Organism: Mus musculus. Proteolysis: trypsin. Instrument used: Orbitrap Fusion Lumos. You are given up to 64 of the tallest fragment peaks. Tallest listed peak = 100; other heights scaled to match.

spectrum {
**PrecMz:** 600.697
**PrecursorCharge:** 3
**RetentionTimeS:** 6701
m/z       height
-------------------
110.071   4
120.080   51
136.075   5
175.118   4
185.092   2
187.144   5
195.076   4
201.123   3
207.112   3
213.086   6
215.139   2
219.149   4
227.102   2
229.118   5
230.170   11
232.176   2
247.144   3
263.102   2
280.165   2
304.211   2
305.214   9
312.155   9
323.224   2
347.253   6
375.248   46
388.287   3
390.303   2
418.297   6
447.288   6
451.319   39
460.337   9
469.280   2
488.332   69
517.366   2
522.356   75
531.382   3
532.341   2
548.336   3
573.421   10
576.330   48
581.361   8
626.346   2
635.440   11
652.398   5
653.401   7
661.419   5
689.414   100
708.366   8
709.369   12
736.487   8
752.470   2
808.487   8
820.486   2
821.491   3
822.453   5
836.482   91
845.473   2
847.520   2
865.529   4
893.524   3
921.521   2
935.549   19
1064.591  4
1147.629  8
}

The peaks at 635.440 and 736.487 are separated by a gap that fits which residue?
Observed difference: 101.047. Matching residue: threonine (T). Residue mass: 101.048.

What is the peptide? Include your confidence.
1) (tmtpro)-AAELFVETIAK(tmtpro) | 0.99

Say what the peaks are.
120.080: imm(F)
187.144: internal-TI-CO
201.123: internal-VE-CO
215.139: internal-TI
219.149: internal-FV-CO
229.118: internal-VE
247.144: internal-FV
305.214: tag ion
447.288: b2
451.319: y1
522.356: y2
548.336: a3
576.330: b3
635.440: y3
661.419: a4
689.414: b4
736.487: y4
808.487: a5
836.482: b5
847.520: y5-H2O
865.529: y5
935.549: b6
1064.591: b7
1147.629: b8-H2O